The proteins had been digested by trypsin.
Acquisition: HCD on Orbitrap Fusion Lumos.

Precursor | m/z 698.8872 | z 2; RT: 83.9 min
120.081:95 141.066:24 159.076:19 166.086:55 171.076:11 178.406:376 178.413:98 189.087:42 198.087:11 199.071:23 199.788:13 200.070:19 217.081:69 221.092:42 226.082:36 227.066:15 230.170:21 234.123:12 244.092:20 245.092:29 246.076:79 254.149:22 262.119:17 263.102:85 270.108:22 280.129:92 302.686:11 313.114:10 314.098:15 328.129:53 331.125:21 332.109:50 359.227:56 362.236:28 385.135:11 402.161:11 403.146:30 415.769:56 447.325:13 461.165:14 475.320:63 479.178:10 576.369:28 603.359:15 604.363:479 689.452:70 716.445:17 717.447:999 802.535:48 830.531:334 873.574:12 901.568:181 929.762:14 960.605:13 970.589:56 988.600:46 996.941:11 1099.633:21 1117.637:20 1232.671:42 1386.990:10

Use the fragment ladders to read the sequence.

Precursor m/z = 698.8872, charge = 2+, neutral mass = 1395.760 Da.

Beginning at a proton (1.007), read the b ions from the N-terminus:
b1 362.236: +361.229 = G with the terminal +304.21
b2 475.320: +113.084 = L/I
b3 604.363: +129.043 = E
b4 717.447: +113.084 = L/I
b5 830.531: +113.084 = L/I
b6 901.568: +71.037 = A
b7 988.600: +87.032 = S
b8 1117.637: +129.037 = E
Delta (MH+ - H2O - last b): 261.12 = a gap consistent with F + N

Putting the steps together: [TMTpro]-GLELLASE(261.12 Da). This is not a full sequence. Read L as L or I.

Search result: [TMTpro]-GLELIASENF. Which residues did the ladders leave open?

NF accounts for the 261.12 gap (calc. 261.111).
Peptide mass: 1395.757 Da (calculated).

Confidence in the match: high
Annotated peaks: 120.081 [immonium F], 141.066 [internal-AS-H2O], 159.076 [internal-AS], 166.086 [y1], 189.087 [internal-SE-CO], 199.071 [internal-SE-H2O], 217.081 [internal-SE], 226.082 [internal-EN-H2O], 244.092 [internal-EN], 262.119 [y2-H2O], 263.102 [y2-NH3], 280.129 [y2], 313.114 [internal-SEN-H2O], 331.125 [internal-SEN], 362.236 [b1], 402.161 [internal-ASEN], 447.325 [a2], 475.320 [b2], 479.178 [y4-NH3], 576.369 [a3], 604.363 [b3], 689.452 [a4], 717.447 [b4], 802.535 [a5], 830.531 [b5], 873.574 [a6], 901.568 [b6], 960.605 [a7], 970.589 [b7-H2O], 988.600 [b7], 1099.633 [b8-H2O], 1117.637 [b8]